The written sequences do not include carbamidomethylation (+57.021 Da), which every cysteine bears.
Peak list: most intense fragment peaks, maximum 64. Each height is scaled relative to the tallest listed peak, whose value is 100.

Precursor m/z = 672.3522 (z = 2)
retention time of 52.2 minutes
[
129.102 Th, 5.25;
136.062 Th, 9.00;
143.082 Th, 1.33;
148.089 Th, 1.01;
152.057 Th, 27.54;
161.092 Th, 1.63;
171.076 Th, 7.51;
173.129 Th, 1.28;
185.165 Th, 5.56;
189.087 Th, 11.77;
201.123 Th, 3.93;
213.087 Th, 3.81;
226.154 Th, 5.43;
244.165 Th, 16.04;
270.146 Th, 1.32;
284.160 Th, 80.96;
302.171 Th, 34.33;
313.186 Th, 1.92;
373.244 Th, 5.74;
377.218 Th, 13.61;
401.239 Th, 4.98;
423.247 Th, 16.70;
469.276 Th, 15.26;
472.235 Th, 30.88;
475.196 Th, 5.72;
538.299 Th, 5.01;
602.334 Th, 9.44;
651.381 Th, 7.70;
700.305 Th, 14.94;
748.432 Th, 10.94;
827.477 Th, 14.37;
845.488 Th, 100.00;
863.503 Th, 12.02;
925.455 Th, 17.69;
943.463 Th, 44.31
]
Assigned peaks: 244.165 = y2 +PK | 469.276 = y4 +PQ | 943.463 = y8 | 472.235 = y8^2 | 189.087 = b2 +TS | 302.171 = b3 +L | 401.239 = b4 +V | 129.102 = y1-H2O | 226.154 = y2-H2O | 538.299 = y5-H3PO4 | 651.381 = y6-H3PO4 | 748.432 = y7-H3PO4 | 845.488 = y8-H3PO4 | 925.455 = y8-H2O | 423.247 = y8-H3PO4^2 | 171.076 = b2-H2O | 284.160 = b3-H2O | 161.092 = a2 | 373.244 = a4 | 173.129 = internal-SL-CO | 201.123 = internal-SL | 475.196 = internal-PPLS(ph) | 700.305 = internal-PPLS(ph)PQ
Assignment: TSLVPPLS(ph)PQPK
Assignment confidence: near certain, 99%
Calculated mass: 1342.6898 Da
Mass error: +0.1 ppm
Explained intensity: 82%
Backbone bonds with an ion: 5 of 11
Precursor neutral mass: 1342.690 Da
Stretches of unproven order: T1-S2, P5-S8, P9-Q10, P11-K12

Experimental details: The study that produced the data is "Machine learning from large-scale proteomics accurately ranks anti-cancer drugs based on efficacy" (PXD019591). Source organism: Homo sapiens. Recorded for this sample: material: cancer cell line. The digesting enzyme was trypsin. The instrument was Q Exactive Plus.